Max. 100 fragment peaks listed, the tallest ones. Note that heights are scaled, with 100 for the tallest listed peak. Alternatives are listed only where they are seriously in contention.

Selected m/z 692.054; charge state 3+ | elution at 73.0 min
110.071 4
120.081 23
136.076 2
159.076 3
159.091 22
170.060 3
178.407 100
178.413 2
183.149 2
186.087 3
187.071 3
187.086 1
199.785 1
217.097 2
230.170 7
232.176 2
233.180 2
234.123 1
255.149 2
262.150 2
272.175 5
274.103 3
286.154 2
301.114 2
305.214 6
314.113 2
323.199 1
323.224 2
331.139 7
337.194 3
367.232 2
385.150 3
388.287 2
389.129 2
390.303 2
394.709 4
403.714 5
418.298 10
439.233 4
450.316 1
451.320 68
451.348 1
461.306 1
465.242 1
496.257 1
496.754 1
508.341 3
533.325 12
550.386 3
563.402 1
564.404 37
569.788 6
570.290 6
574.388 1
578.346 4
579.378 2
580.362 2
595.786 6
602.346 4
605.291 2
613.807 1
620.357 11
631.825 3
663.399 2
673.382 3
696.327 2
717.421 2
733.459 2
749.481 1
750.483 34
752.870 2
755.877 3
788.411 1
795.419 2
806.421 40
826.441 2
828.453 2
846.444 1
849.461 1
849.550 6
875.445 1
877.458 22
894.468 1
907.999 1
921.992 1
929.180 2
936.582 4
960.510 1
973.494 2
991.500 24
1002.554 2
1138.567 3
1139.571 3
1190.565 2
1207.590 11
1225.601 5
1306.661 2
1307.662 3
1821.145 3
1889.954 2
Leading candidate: [TMTpro]-LDSADANFSVWIK[TMTpro]
Probability correct: 0.99
Modified residues: a TMTpro tag on the N-terminus and a TMTpro tag on K13
Elemental formula: C83[13C]14H150N18[15N]4O27
Calculated mass: 2073.1392 Da
Bonds covered: 11 of 12
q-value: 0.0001
Protein match: Isoform 2 of Protein SGT1 homolog (SUGT1, Q9Y2Z0-2)
Position in protein: 108-120
Protein's organism: Homo sapiens
Measured neutral mass: 2073.140 Da
Order taken from the database: A4-D5
Annotation: 451.320: y1, 806.421: b5, 564.404: y2, 750.483: y3, 991.500: b7, 120.081: immonium F, 159.091: immonium W, 877.458: b6, 533.325: b2, 620.357: b3, 1207.590: b9-H2O, 418.298: b1, 849.550: y4, 305.214: whole tag, 1225.601: b9, 936.582: y5, 602.346: b3-H2O, 187.071: int. AD, 1139.571: b8 iso1, 186.087: int. AN, 274.103: int. DSA, 1138.567: b8, 159.076: int. SA, 1307.662: b10-H2O iso1, 673.382: b4-H2O, 1306.661: b10-H2O, 301.114: int. DAN, 286.154: int. VW, 367.232: y3-NH3(2+), 390.303: a1, 973.494: b7-H2O, 389.129: int. DSAD, 733.459: y3-NH3, 849.461: a6, 788.411: b5-H2O

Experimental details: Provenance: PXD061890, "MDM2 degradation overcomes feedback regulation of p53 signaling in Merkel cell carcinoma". This sample is of Homo sapiens origin. Digested with trypsin. Acquisition details: instrument Orbitrap Fusion Lumos, fragmentation HCD.